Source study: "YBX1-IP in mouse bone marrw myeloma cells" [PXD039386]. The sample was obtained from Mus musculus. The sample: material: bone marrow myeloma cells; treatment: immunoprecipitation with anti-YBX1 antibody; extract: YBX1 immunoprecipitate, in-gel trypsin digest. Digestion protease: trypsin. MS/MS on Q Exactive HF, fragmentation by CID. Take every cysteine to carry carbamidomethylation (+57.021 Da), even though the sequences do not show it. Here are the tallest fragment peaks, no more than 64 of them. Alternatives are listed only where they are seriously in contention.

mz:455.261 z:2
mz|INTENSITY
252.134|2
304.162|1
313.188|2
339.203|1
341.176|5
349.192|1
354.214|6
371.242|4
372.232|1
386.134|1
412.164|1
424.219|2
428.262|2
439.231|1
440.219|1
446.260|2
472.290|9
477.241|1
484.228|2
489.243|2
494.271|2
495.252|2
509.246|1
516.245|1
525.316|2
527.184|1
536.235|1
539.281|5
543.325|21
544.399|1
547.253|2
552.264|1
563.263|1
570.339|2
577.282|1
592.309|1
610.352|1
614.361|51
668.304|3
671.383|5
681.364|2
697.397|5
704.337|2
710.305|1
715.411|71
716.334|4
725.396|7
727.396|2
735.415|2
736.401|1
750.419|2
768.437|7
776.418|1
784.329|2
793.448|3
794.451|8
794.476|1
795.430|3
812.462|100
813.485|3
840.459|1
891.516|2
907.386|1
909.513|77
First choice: PPTAATPVR (prob. 99%)
Mods: none | Chemical formula: C40H68N12O12 | Calculated monoisotopic mass: 908.5080 Da | Explained intensity: 79% | Backbone bonds with an ion: 7 of 8 | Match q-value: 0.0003 | Source protein: Fibronectin (Fn1, P11276) | Residues: 2152-2160 | Taxon: Mus musculus | Order taken from the database: P7-V8
Fragment matches: 349.192 b4-H2O, 354.214 y3-NH3, 371.242 y3, 446.260 parent-H2O²⁺, 472.290 y4, 525.316 y5-H2O, 539.281 b6, 543.325 y5, 614.361 y6, 697.397 y7-H2O, 715.411 y7, 735.415 b8, 794.451 y8-H2O, 795.430 y8-NH3, 812.462 y8, 909.513 parent